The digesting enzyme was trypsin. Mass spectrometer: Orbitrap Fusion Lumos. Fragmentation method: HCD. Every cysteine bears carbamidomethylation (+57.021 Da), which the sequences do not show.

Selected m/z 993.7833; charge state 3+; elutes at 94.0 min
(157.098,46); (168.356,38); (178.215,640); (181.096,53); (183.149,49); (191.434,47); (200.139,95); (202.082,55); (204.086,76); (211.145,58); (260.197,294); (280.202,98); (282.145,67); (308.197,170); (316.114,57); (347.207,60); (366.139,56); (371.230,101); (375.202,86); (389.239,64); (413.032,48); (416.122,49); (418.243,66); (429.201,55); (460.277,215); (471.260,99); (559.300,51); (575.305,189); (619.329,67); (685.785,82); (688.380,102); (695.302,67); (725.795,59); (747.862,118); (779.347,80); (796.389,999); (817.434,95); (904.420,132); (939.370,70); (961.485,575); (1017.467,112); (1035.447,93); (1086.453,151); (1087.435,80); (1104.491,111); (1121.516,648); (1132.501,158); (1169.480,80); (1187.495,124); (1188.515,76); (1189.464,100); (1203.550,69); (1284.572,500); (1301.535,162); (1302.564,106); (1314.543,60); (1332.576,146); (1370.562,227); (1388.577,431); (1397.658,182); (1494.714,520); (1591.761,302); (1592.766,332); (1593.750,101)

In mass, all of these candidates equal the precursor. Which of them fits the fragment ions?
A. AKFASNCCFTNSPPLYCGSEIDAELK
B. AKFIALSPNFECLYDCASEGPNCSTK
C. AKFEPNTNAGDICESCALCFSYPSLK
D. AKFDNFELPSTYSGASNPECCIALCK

AKFASNCCFTNSPPLYCGSEIDAELK, choice A.

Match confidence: very strong, 99%
Annotation: PL-CO internal 183.149 | b2 200.139 | SN internal 202.082 | PL internal 211.145 | y2 260.197 | SPP internal 282.145 | PPL internal 308.197 | DAE internal 316.114 | b3 347.207 | y3-H2O 371.230 | y3 389.239 | b4 418.243 | y4 460.277 | PPLY internal 471.260 | y5 575.305 | b6 619.329 | b12-H2O^2 685.785 | y6 688.380 | y13^2 747.862 | b7 779.347 | y14^2 796.389 | y7 817.434 | b8 939.370 | y9 961.485 | b9 1086.453 | y10-NH3 1104.491 | y10 1121.516 | b10-H2O 1169.480 | b10 1187.495 | y11 1284.572 | b11 1301.535 | b12-H2O 1370.562 | b12 1388.577 | y12 1397.658 | y13 1494.714 | y14 1591.761 | y14+i 1592.766